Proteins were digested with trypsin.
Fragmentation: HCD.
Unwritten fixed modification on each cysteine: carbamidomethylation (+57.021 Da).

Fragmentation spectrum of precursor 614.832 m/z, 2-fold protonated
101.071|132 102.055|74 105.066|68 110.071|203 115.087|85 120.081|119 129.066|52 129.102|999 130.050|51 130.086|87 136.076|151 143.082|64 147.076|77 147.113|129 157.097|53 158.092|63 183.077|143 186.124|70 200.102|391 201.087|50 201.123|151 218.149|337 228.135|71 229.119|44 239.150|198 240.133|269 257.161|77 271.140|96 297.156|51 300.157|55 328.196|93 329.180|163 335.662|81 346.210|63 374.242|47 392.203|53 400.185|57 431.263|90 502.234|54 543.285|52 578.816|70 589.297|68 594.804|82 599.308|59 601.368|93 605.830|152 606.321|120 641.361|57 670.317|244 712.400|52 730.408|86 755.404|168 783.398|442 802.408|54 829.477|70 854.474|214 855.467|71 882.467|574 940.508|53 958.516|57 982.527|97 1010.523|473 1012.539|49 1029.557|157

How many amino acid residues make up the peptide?
The peptide is 13 residues long.

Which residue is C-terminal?
Alanine, written A.

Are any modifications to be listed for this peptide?
No.

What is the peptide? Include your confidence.
AQAEVEGLGKGVA - 0.99

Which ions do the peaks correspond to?
101.071 (imm. Q), 102.055 (imm. E), 183.077 (b2-NH3), 200.102 (b2), 228.135 (y3-H2O), 271.140 (b3), 374.242 (y4), 400.185 (b4), 431.263 (y5), 601.368 (y7), 605.830 (p-H2O++), 606.321 (p-NH3++), 712.400 (y8-H2O), 730.408 (y8), 829.477 (y9), 940.508 (y10-H2O), 958.516 (y10), 1012.539 (y11-NH3), 1029.557 (y11)

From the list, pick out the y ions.
y4, y5, y7, y8, y9, y10 and y11.